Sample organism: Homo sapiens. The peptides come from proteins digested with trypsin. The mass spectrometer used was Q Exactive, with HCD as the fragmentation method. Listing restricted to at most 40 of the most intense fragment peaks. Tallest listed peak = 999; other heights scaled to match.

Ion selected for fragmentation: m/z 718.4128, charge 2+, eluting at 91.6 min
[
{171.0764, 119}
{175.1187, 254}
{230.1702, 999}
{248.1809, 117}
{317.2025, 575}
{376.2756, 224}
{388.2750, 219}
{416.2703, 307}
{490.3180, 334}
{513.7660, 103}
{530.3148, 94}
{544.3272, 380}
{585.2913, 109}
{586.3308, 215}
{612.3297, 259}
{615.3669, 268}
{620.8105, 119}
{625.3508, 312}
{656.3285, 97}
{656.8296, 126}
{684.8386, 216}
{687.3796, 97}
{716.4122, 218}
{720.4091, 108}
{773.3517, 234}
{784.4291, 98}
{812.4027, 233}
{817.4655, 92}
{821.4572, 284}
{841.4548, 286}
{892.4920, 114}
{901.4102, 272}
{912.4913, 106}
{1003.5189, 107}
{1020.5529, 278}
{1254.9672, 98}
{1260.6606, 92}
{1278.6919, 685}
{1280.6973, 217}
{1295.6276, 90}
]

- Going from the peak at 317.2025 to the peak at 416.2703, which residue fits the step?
  With a residue mass of 99.0684, valine (V) matches the gap of 99.0678.

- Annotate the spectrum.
    230.1702 tag ion
  317.2025 b1
  544.3272 b3
  490.3180 y2
  416.2703 b2
  821.4572 y5
  1020.5529 y7
  615.3669 b4
  376.2756 y1
  388.2750 a2
  716.4122 b5
  892.4920 y6
  720.4091 y4
  1003.5189 y7-NH3
  817.4655 b6

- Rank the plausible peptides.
  1) [+229.1629]-SVQATTENK[+229.1629] (0.99)

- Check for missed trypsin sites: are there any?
  There are none.

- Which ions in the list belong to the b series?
  b1, b2, b3, b4, b5 and b6.

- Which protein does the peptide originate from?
  Delta(3,5)-Delta(2,4)-dienoyl-CoA isomerase, mitochondrial (ECH1, Q13011), residues 310 to 318.

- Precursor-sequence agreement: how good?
  Using the theoretical m/z of 718.4115, one obtains an error of +1.8 ppm.